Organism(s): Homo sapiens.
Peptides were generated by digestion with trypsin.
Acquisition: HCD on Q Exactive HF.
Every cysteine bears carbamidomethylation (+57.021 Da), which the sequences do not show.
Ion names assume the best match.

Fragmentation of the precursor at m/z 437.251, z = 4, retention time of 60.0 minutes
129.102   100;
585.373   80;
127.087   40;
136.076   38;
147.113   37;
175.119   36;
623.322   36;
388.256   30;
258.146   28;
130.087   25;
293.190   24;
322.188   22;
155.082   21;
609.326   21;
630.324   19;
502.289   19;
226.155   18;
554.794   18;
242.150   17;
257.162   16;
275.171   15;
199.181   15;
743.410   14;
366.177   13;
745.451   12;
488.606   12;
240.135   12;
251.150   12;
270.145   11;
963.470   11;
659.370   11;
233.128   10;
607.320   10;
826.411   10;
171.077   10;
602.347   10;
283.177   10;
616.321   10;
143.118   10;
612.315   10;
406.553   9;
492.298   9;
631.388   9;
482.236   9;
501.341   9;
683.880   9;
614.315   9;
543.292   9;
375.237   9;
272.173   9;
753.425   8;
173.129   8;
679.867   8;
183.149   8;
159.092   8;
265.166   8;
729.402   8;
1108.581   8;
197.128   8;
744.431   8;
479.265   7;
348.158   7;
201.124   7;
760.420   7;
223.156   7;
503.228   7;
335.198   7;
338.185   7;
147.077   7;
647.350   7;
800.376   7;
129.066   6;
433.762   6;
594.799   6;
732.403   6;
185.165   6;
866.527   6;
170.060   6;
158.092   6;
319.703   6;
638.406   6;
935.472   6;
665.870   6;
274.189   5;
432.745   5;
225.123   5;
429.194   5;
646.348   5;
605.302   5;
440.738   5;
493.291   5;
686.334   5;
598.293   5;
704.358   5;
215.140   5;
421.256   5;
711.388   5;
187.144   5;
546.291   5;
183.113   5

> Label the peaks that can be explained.
y1 +K at 147.113 | y2 +Q at 275.171 | y3 +I at 388.256 | y4 +I at 501.341 | y5^2 +H at 319.703 | y6 +D at 753.425 | y7^2 +L at 433.762 | y8^2 +H at 502.289 | y8^3 at 335.198 | y10^2 +SL at 602.347 | y11^2 +Y at 683.880 | y12^2 +P at 732.403 | y12^3 at 488.606 | b2 +GP at 155.082 | b3 +K at 283.177 | b5 +PY at 543.292 | b6 +S at 630.324 | b7 +L at 743.410 | b8^2 +H at 440.738 | b10 +LD at 1108.581 | b10^2 at 554.794 | b11^2 +H at 623.322 | b12^2 +I at 679.867 | y1-H2O at 129.102 | y1-NH3 at 130.087 | y2-H2O at 257.162 | y2-NH3 at 258.146 | b3-H2O at 265.166 | b6-H2O at 612.315 | b11-H2O^2 at 614.315 | a2 at 127.087 | precursor-H2O^4 at 432.745 | int(SLH) at 338.185 | int(PYS) at 348.158 | int(HLD) at 366.177 | int(LHLD) at 479.265 | int(PYSLHL) at 711.388 | imm. Y at 136.076

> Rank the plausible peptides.
1. GPKPYSLHLDHIIQK | very high, 99%

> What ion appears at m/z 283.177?
You are looking at b3 at m/z 283.177, which corresponds to the first 3 residues (GPK), charge 1+.

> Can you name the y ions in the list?
y1, y2, y3, y4, y5, y6, y7, y8, y10, y11 and y12.